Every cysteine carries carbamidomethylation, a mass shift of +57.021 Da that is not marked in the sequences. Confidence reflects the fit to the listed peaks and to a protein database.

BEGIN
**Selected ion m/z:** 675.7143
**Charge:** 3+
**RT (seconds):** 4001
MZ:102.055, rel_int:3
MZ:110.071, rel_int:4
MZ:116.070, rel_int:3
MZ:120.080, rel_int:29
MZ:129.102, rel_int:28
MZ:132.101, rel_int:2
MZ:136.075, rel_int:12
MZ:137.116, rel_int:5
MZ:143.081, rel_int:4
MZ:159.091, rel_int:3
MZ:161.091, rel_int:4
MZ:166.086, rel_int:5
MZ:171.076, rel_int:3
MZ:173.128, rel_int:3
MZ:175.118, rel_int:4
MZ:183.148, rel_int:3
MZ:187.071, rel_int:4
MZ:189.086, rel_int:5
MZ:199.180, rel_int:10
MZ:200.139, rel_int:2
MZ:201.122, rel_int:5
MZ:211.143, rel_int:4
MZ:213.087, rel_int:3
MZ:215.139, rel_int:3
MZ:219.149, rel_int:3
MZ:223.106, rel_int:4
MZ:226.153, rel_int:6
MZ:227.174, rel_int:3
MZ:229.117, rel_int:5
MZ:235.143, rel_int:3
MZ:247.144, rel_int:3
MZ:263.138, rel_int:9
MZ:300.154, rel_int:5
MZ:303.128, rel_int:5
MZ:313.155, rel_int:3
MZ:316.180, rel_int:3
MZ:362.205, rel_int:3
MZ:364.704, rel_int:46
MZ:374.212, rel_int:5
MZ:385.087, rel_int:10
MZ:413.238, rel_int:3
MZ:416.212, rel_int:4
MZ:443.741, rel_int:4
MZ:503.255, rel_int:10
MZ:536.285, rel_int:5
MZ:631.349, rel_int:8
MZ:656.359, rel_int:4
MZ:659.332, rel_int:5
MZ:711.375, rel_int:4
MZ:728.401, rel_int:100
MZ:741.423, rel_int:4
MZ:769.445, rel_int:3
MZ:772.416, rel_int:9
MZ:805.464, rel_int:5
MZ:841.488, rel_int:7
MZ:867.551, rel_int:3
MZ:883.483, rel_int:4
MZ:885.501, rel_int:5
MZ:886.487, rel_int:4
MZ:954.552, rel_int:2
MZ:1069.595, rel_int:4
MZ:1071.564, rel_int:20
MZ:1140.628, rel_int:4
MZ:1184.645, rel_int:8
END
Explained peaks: imm E at 102.055, a2 at 161.091, b2-H2O at 171.076, y1 at 175.118, internal-IP-CO at 183.148, internal-AD at 187.071, b2 at 189.086, internal-IL-CO at 199.180, internal-DI-CO at 201.122, internal-IP at 211.143, internal-PK at 226.153, internal-IL at 227.174, internal-DI at 229.117, internal-LAD at 300.154, b3 at 303.128, y5++ at 316.180, y6++ at 364.704, y3 at 374.212, internal-DILA at 413.238, b4 at 416.212, y4 at 503.255, b10++ at 536.285, y5 at 631.349, b6 at 659.332, y6-NH3 at 711.375, y6 at 728.401, y13++ at 741.423, b7 at 772.416, y14++ at 805.464, y7 at 841.488, b8 at 885.501, y9 at 1069.595, b10 at 1071.564, y10 at 1140.628, b11 at 1184.645
Interpretation: STNLKDILADLIPKEQAR 99%
Chemical formula: C88H153N25O29; Theoretical neutral mass: 2024.1266 Da; Explained intensity: 66%; Bonds covered: 15 of 17; Taxon: Homo sapiens; Observed mass: 2024.121 Da

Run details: The sample under study is from Homo sapiens. Recorded for this sample: material: cell lysate; method: SILAC, Q Exactive; silac pair: MCF-10A vs MCF-7. Frag. method: HCD.